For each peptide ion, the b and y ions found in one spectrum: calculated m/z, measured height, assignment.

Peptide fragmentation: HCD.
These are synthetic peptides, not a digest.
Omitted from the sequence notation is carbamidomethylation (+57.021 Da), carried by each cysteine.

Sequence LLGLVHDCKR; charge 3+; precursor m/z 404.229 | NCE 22
mz 175.119 abund 1 (y1)
mz 227.175 abund 8 (b2)
mz 232.126 abund 1 (y3^2)
mz 284.197 abund 1 (b3)
mz 289.639 abund 1 (y4^2)
mz 358.169 abund 5 (y5^2)
mz 407.703 abund 5 (y6^2)
mz 463.245 abund 1 (y3)
mz 464.245 abund 2 (y7^2)
mz 492.756 abund 100 (y8^2)
mz 549.298 abund 36 (y9^2)
mz 578.271 abund 2 (y4)
mz 715.330 abund 3 (y5)
mz 748.435 abund 1 (b7)
mz 814.399 abund 1 (y6)

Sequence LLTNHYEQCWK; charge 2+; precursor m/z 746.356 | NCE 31
mz 147.113 abund 36 (y1)
mz 227.175 abund 60 (b2)
mz 328.223 abund 12 (b3)
mz 333.192 abund 50 (y2)
mz 493.223 abund 44 (y3)
mz 525.727 abund 52 (y7^2)
mz 579.325 abund 27 (b5)
mz 580.264 abund 4 (b9^2)
mz 582.748 abund 30 (y8^2)
mz 621.281 abund 23 (y4)
mz 633.272 abund 90 (y9^2)
mz 689.814 abund 52 (y10^2)
mz 742.388 abund 24 (b6)
mz 750.324 abund 58 (y5)
mz 871.431 abund 26 (b7)
mz 913.387 abund 100 (y6)
mz 999.489 abund 33 (b8)
mz 1050.446 abund 54 (y7)
mz 1159.520 abund 30 (b9)
mz 1164.489 abund 37 (y8)
mz 1265.537 abund 48 (y9)
mz 1345.599 abund 10 (b10)

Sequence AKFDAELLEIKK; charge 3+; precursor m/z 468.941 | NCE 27
mz 147.113 abund 11 (y1)
mz 194.650 abund 2 (y3^2)
mz 200.139 abund 19 (b2)
mz 259.171 abund 2 (y4^2)
mz 267.140 abund 1 (b5^2)
mz 275.208 abund 16 (y2)
mz 315.713 abund 22 (y5^2)
mz 331.661 abund 7 (b6^2)
mz 347.208 abund 3 (b3)
mz 372.255 abund 16 (y6^2)
mz 388.203 abund 4 (b7^2)
mz 388.292 abund 24 (y3)
mz 436.776 abund 2 (y7^2)
mz 444.745 abund 1 (b8^2)
mz 462.235 abund 8 (b4)
mz 472.295 abund 15 (y8^2)
mz 509.266 abund 1 (b9^2)
mz 517.334 abund 69 (y4)
mz 529.808 abund 14 (y9^2)
mz 533.272 abund 13 (b5)
mz 603.342 abund 100 (y10^2)
mz 630.419 abund 72 (y5)
mz 662.314 abund 56 (b6)
mz 667.390 abund 9 (y11^2)
mz 743.503 abund 27 (y6)
mz 775.398 abund 41 (b7)
mz 872.545 abund 7 (y7)
mz 888.483 abund 5 (b8)
mz 943.582 abund 11 (y8)
mz 1017.525 abund 2 (b9)
mz 1058.609 abund 4 (y9)
mz 1130.609 abund 2 (b10)

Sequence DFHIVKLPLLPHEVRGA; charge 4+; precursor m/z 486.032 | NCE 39
mz 147.076 abund 1 (y2)
mz 263.103 abund 1 (b2)
mz 303.178 abund 3 (y3)
mz 334.677 abund 37 (y6^2)
mz 363.545 abund 19 (y10^3)
mz 383.204 abund 60 (y7^2)
mz 400.162 abund 84 (b3)
mz 402.246 abund 20 (y4)
mz 427.250 abund 4 (b7^2)
mz 439.746 abund 12 (y8^2)
mz 475.777 abund 1 (b8^2)
mz 496.288 abund 3 (y9^2)
mz 513.246 abund 35 (b4)
mz 531.289 abund 30 (y5)
mz 544.814 abund 15 (y10^2)
mz 601.356 abund 2 (y11^2)
mz 612.314 abund 15 (b5)
mz 668.347 abund 19 (y6)
mz 740.409 abund 3 (b6)
mz 765.400 abund 100 (y7)
mz 853.493 abund 2 (b7)
mz 878.484 abund 13 (y8)
mz 991.568 abund 5 (y9)
mz 1088.621 abund 3 (y10)

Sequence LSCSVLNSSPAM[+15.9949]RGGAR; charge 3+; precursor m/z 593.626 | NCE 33
mz 175.119 abund 12 (y1)
mz 201.123 abund 17 (b2)
mz 303.178 abund 1 (y3)
mz 360.199 abund 4 (y4)
mz 361.154 abund 4 (b3)
mz 416.216 abund 8 (y8^2)
mz 448.186 abund 4 (b4)
mz 459.732 abund 8 (y9^2)
mz 503.248 abund 23 (y10^2)
mz 547.254 abund 3 (b5)
mz 560.270 abund 61 (y11^2)
mz 616.812 abund 100 (y12^2)
mz 666.346 abund 42 (y13^2)
mz 709.862 abund 66 (y14^2)
mz 734.373 abund 1 (y7)
mz 789.877 abund 48 (y15^2)
mz 833.393 abund 55 (y16^2)
mz 1005.489 abund 2 (y10)

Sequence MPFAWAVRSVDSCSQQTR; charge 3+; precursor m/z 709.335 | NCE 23
mz 229.101 abund 12 (b2)
mz 376.169 abund 27 (b3)
mz 433.693 abund 4 (y7^2)
mz 447.206 abund 23 (b4)
mz 573.300 abund 14 (b10^2)
mz 630.813 abund 12 (b11^2)
mz 633.285 abund 29 (b5)
mz 662.307 abund 12 (y11^2)
mz 674.329 abund 4 (b12^2)
mz 711.841 abund 23 (y12^2)
mz 747.360 abund 57 (y13^2)
mz 840.400 abund 100 (y14^2)
mz 866.378 abund 15 (y7)
mz 875.918 abund 71 (y15^2)
mz 949.452 abund 77 (y16^2)
mz 981.405 abund 14 (y8)
mz 997.979 abund 67 (y17^2)

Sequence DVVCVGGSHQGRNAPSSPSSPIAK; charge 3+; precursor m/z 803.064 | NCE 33
mz 147.113 abund 12 (y1)
mz 215.103 abund 89 (b2)
mz 218.150 abund 26 (y2)
mz 314.171 abund 36 (b3)
mz 331.234 abund 1 (y3)
mz 428.287 abund 29 (y4)
mz 474.202 abund 22 (b4)
mz 485.764 abund 3 (y10^2)
mz 515.319 abund 8 (y5)
mz 573.270 abund 3 (b5)
mz 602.351 abund 1 (y6)
mz 626.796 abund 2 (b12^2)
mz 630.292 abund 1 (b6)
mz 656.354 abund 1 (y13^2)
mz 683.818 abund 4 (b13^2)
mz 684.865 abund 10 (y14^2)
mz 687.313 abund 2 (b7)
mz 719.336 abund 9 (b14^2)
mz 748.894 abund 10 (y15^2)
mz 786.436 abund 7 (y8)
mz 811.379 abund 2 (b16^2)
mz 817.424 abund 12 (y16^2)
mz 854.895 abund 5 (b17^2)
mz 860.940 abund 8 (y17^2)
mz 873.468 abund 3 (y9)
mz 889.451 abund 16 (y18^2)
mz 911.404 abund 1 (b9)
mz 917.961 abund 100 (y19^2)
mz 946.937 abund 2 (b19^2)
mz 967.496 abund 42 (y20^2)
mz 970.520 abund 20 (y10)
mz 990.453 abund 7 (b20^2)
mz 1041.557 abund 2 (y11)
mz 1047.511 abund 48 (y21^2)
mz 1095.521 abund 4 (b22^2)
mz 1097.045 abund 15 (y22^2)
mz 1155.600 abund 2 (y12)
mz 1368.723 abund 2 (y14)

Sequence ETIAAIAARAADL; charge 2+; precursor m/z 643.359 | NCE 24
mz 132.102 abund 11 (y1)
mz 231.098 abund 17 (b2)
mz 247.129 abund 32 (y2)
mz 318.166 abund 4 (y3)
mz 344.182 abund 20 (b3)
mz 389.203 abund 5 (y4)
mz 400.735 abund 1 (y8^2)
mz 415.219 abund 22 (b4)
mz 436.253 abund 1 (y9^2)
mz 449.261 abund 4 (b9^2)
mz 471.772 abund 2 (y10^2)
mz 484.780 abund 10 (b10^2)
mz 486.256 abund 30 (b5)
mz 520.298 abund 4 (b11^2)
mz 528.314 abund 9 (y11^2)
mz 545.304 abund 18 (y5)
mz 577.812 abund 11 (b12^2)
mz 599.340 abund 16 (b6)
mz 616.341 abund 43 (y6)
mz 670.377 abund 8 (b7)
mz 687.378 abund 100 (y7)
mz 741.414 abund 3 (b8)
mz 800.462 abund 74 (y8)
mz 871.500 abund 62 (y9)
mz 897.515 abund 11 (b9)
mz 942.537 abund 54 (y10)
mz 968.552 abund 7 (b10)
mz 1039.589 abund 21 (b11)
mz 1055.621 abund 12 (y11)
mz 1154.616 abund 6 (b12)

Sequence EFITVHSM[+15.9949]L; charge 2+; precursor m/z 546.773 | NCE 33
mz 132.102 abund 7 (y1)
mz 277.118 abund 31 (b2)
mz 279.137 abund 4 (y2)
mz 366.169 abund 13 (y3)
mz 390.202 abund 2 (b3)
mz 408.718 abund 2 (y7^2)
mz 491.250 abund 1 (b4)
mz 503.228 abund 65 (y4)
mz 602.297 abund 28 (y5)
mz 703.344 abund 100 (y6)
mz 814.409 abund 1 (b7)
mz 816.428 abund 43 (y7)
mz 963.497 abund 2 (y8)

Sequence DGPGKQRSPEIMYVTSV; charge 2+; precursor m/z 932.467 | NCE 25
mz 205.118 abund 5 (y2)
mz 306.166 abund 10 (y3)
mz 327.130 abund 3 (b4)
mz 405.234 abund 3 (y4)
mz 455.225 abund 2 (b5)
mz 568.298 abund 5 (y5)
mz 583.302 abund 10 (b11^2)
mz 648.822 abund 18 (b12^2)
mz 699.338 abund 7 (y6)
mz 705.358 abund 1 (y12^2)
mz 730.354 abund 67 (b13^2)
mz 739.385 abund 3 (b7)
mz 769.406 abund 2 (y13^2)
mz 779.888 abund 100 (b14^2)
mz 826.417 abund 4 (b8)
mz 830.412 abund 61 (b15^2)
mz 846.443 abund 5 (y15^2)
mz 873.928 abund 25 (b16^2)
mz 874.954 abund 60 (y16^2)
mz 923.469 abund 25 (b9)
mz 1038.518 abund 2 (y9)
mz 1052.512 abund 5 (b10)
mz 1165.596 abund 9 (b11)
mz 1281.651 abund 2 (y11)
mz 1296.636 abund 8 (b12)
mz 1409.709 abund 2 (y12)
mz 1459.700 abund 2 (b13)